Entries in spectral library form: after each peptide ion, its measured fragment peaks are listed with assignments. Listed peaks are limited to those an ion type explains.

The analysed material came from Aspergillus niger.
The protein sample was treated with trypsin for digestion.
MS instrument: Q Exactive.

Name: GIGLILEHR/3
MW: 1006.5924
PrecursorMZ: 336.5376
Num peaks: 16
86.097 100 immonium L/I
110.071 7 immonium H
143.117 9 a2
158.092 2 y1-NH3
171.112 8 b2
175.119 14 y1
199.180 14 int. LI-CO
227.175 5 int. LI
249.097 2 int. EH-H2O
267.109 2 int. EH
295.150 2 y2-NH3
312.176 20 y2
334.196 2 y5++
441.219 10 y3
554.302 19 y4
667.386 16 y5
Reliability: near certain